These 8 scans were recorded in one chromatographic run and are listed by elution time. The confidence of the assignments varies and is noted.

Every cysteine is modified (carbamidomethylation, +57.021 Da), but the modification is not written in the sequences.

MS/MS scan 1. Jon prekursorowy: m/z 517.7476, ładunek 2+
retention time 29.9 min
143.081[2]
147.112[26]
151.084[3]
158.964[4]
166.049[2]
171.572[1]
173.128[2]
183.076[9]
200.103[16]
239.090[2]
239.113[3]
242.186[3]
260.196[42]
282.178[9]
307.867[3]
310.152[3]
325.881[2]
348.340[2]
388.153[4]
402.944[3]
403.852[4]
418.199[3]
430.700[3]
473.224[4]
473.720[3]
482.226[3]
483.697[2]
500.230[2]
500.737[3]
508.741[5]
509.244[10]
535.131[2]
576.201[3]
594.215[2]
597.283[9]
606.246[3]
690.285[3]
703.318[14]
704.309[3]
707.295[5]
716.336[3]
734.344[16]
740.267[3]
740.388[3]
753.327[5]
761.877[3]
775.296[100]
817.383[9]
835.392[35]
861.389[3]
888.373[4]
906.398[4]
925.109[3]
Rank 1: AQTHAEDLK with a sodium ion in place of a proton (+21.982 Da); the site is not settled
Match confidence: very likely
Runners-up: none
Annotated peaks: 147.112: y1; 183.076: b2-NH3; 200.103: b2; 239.113: int. TH; 242.186: y2-H2O; 260.196: y2; 310.152: int. THA; 388.153: b7 2+; 418.199: y7 2+; 473.224: y8-H2O 2+; 473.720: y8-NH3 2+; 482.226: y8 2+; 508.741: p-H2O 2+; 509.244: b5; 597.283: y5; 716.336: y6-H2O; 734.344: y6; 775.296: b7; 817.383: y7-H2O; 835.392: y7; 888.373: b8

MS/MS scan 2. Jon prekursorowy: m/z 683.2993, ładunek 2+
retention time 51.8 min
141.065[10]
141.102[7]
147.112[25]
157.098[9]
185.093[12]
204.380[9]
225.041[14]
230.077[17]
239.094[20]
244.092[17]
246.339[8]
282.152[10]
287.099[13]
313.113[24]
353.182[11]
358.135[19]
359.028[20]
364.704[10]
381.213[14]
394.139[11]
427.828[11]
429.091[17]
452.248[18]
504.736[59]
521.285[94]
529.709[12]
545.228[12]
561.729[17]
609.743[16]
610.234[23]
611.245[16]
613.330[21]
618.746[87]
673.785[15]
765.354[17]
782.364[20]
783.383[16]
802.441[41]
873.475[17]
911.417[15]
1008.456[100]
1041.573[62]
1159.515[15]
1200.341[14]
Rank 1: AGDNPENTN(+0.98)ASFK
Match confidence: toss-up
Runners-up: AGDNPEN(+0.98)TNASFK [toss-up]
These differ only in where the modification sits.
Annotated peaks (best match): 147.112: y1; 244.092: b3; 287.099: int. GDN; 358.135: b4; 381.213: y3; 452.248: y4; 504.736: y9 2+; 765.354: y7-NH3; 782.364: y7; 911.417: y8; 1008.456: y9

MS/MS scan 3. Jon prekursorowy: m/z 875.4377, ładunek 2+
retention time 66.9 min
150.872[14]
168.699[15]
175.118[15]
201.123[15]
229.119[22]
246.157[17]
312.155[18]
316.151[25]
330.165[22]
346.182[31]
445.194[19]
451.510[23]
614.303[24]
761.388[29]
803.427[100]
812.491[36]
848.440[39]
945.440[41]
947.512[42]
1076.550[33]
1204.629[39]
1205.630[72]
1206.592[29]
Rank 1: IDSEVQEVTKDETVR picked at isotope +2
Match confidence: very likely
Runners-up: none
Annotated peaks: 175.118: y1; 201.123: a2; 229.119: b2; 312.155: int. EVT-H2O; 316.151: b3; 330.165: int. EVT; 445.194: b4; 848.440: y7; 947.512: y8; 1076.550: y9; 1204.629: y10; 1205.630: y10 M+1

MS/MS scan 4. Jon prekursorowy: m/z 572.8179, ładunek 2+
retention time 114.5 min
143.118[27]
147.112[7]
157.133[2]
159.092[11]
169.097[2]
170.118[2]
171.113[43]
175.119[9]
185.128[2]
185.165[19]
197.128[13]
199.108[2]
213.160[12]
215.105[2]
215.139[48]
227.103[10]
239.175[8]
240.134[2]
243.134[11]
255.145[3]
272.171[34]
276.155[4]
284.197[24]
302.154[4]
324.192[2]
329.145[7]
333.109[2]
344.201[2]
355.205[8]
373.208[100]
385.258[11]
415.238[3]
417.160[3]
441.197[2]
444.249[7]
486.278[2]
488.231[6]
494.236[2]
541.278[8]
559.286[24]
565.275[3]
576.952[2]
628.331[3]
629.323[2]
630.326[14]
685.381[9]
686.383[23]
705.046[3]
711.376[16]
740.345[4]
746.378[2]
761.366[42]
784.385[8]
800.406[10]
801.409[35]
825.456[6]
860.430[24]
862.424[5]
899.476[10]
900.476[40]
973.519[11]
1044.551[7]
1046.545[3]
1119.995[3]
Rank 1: VALVMAWPEK picked at isotope +1
Match confidence: near certain
Runners-up: none
Annotated peaks: 143.118: a2; 147.112: y1; 157.133: int. AL-CO; 159.092: imm(W); 171.113: b2; 185.128: int. AL; 185.165: int. LV-CO; 199.108: int. PE-CO; 213.160: int. LV; 227.103: int. PE; 276.155: y2; 284.197: b3; 302.154: int. VMA; 344.201: int. LVM; 373.208: y3; 415.238: int. ALVM; 488.231: int. VMAW; 541.278: y4-H2O; 559.286: y4; 630.326: y5; 761.366: y6; 860.430: y7; 973.519: y8; 1044.551: y9

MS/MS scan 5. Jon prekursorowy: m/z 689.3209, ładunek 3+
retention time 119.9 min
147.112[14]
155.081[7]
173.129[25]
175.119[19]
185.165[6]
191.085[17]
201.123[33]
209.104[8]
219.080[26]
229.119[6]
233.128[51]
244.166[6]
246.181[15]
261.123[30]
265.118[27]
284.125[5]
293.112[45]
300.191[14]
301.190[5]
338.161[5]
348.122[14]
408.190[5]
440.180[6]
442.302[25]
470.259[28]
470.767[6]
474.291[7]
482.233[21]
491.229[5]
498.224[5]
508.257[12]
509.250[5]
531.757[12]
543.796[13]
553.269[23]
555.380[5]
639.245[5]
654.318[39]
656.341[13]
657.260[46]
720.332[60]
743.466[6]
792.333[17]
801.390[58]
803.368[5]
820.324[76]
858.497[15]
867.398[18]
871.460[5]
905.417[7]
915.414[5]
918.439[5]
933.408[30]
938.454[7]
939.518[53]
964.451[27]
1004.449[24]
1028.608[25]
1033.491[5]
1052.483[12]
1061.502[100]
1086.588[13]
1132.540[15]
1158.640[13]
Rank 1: HAFEGDYLAPYFTAGYSR picked at isotope +1
Match confidence: near certain
Runners-up: none
Annotated peaks: 175.119: y1; 209.104: b2; 233.128: int. PY-CO; 261.123: int. PY; 338.161: b3-H2O; 408.190: y3-NH3; 482.233: y4; 553.269: y5; 639.245: b6-H2O; 654.318: y6; 657.260: b6; 792.333: a7; 801.390: y7; 820.324: b7; 905.417: a8; 933.408: b8; 964.451: y8; 1004.449: b9; 1061.502: y9; 1132.540: y10

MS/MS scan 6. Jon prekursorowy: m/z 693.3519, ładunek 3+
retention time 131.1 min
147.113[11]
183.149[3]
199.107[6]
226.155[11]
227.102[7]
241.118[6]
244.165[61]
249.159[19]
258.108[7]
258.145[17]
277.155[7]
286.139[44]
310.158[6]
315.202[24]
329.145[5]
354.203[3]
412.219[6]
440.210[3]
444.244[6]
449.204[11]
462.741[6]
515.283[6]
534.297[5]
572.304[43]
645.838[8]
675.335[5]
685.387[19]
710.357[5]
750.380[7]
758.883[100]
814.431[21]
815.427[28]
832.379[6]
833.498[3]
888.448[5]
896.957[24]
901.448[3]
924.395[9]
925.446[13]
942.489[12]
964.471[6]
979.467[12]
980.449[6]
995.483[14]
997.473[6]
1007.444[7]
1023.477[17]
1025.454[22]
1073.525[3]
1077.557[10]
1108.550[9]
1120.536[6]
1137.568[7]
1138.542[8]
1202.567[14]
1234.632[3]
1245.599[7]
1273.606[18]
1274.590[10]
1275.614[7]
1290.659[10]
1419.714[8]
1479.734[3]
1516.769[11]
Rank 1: no reliable match

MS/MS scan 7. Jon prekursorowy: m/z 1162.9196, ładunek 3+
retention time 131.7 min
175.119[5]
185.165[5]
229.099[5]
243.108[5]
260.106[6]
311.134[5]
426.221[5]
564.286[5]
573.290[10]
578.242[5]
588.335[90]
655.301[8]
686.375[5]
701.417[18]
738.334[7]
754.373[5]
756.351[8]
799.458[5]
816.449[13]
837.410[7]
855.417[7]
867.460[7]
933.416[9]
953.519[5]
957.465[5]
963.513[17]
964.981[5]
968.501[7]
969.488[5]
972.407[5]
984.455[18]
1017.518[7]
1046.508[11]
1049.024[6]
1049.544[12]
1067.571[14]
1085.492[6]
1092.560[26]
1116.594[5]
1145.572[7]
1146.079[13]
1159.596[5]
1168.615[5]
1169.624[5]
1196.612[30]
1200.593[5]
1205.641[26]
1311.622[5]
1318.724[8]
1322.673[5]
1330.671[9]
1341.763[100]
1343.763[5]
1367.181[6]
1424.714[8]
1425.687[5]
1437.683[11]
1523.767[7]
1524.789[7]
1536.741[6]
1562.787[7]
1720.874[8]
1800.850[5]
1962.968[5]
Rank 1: LVPFHCITVEPMVNQGTDEIIEFDIPGSSIK picked at isotope +1
Match confidence: near certain
Runners-up: none
Annotated peaks: 185.165: a2; 229.099: int. PM; 243.108: int. NQ; 588.335: y6; 655.301: int. PFHCI; 701.417: y7; 754.373: b6; 756.351: int. PFHCIT; 816.449: y8; 867.460: b7; 963.513: y9; 968.501: b8; 1049.544: b9-H2O; 1067.571: b9; 1092.560: y10; 1145.572: y21 2+; 1146.079: y21 2+ M+1; 1168.615: a10; 1169.624: a10 M+1; 1196.612: b10; 1205.641: y11; 1318.724: y12; 1424.714: b12; 1437.683: y26-H2O 2+; 1523.767: b13; 1562.787: y14; 1720.874: y16; 1962.968: y18

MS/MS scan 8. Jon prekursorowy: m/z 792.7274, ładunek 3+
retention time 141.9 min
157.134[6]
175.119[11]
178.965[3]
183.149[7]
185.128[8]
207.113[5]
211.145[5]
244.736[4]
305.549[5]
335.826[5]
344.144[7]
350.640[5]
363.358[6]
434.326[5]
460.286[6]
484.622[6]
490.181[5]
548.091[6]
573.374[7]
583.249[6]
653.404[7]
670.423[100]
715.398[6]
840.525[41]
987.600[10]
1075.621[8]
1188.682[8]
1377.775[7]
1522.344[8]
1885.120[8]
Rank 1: IASDAM(+15.99)AMSFFNSFGLPLTIAR
Match confidence: toss-up
Runners-up: IASDAMAM(+15.99)SFFNSFGLPLTIAR [toss-up]
These differ only in where the modification sits.
Annotated peaks (best match): 157.134: a2; 175.119: y1; 183.149: int. LP-CO; 185.128: b2; 211.145: int. LP; 460.286: y4; 573.374: y5; 653.404: y6-NH3; 670.423: y6; 840.525: y8; 987.600: y9; 1188.682: y11

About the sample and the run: The sample: organism: Bdellovibrio bacteriovorus; material: cells; extract: whole cell extract; method: Q Exactive, HCD, 120 min gradient. The peptides come from proteins digested with trypsin. The fragmentation method was HCD.